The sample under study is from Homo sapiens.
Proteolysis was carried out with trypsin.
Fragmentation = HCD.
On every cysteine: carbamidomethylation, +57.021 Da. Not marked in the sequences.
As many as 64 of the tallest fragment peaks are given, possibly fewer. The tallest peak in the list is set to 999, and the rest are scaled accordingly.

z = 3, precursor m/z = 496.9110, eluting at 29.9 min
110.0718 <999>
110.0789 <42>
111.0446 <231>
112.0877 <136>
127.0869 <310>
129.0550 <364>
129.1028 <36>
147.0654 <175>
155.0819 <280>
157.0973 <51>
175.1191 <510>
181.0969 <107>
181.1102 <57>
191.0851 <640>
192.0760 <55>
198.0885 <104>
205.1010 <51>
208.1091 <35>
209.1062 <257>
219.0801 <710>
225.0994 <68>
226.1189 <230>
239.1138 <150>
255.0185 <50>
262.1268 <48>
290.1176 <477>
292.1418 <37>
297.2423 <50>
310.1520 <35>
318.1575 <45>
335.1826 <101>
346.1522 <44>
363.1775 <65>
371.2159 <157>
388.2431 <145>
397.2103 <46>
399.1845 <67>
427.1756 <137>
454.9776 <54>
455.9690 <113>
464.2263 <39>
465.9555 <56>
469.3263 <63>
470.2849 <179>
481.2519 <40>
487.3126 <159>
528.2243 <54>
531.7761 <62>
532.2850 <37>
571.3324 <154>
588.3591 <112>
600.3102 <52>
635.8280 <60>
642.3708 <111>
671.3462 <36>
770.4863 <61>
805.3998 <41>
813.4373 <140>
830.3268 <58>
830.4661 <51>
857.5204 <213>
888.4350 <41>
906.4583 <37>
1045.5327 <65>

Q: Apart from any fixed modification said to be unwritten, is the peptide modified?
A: Yes. The peptide carries the following: oxidation on M1.

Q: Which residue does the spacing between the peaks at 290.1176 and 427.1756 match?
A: A residue mass of 137.0589, that of histidine (H), matches the observed gap of 137.0580.

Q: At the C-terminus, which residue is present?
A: Arginine (R).

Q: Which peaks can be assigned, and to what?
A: y1+ +R 175.12; y3+ +GR 388.24; y4+ +V 487.31; y5+ +T 588.36; y8+ +GNA 830.47; y9++ +M 481.25; y10++ +T 531.78; y11++ +H 600.31; y12++ +A 635.83; y13++ +A 671.35; b2+ +M[Oxidation]A 219.08; b3+ +A 290.12; b4+ +H 427.18; b5+ +T 528.22; b8+ +MGN 830.33; y3-NH3+ 371.22; y4-NH3+ 470.28; y5-NH3+ 571.33; y6-NH3+ 642.37; y8-NH3+ 813.44; y10-NH3+ 1045.53; b2-CH4SO+ 155.08; b3-CH4SO+ 226.12; b4-CH4SO+ 363.18; b5-CH4SO+ 464.23; a2+ 191.09; a3+ 262.13; a4+ 399.18; int(VG-CO) 129.10; int(VG) 157.10; int(HT) 239.11; int(AHT-H2O) 292.14; int(AHT) 310.15; imm H 110.07; imm R-NH3 112.09

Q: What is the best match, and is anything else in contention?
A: M[Oxidation]AAHTMGNATVGRR
Conf.: 99%

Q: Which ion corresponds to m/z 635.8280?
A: The ion observed at m/z 635.8280 is y12++. It represents the last 12 residues (AHTMGNATVGRR), charge 2+.

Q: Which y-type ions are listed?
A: y1, y3, y4, y5, y8, y9, y10, y11, y12 and y13.

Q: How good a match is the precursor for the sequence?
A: The error is +1.8 ppm relative to the theoretical m/z of 496.9101.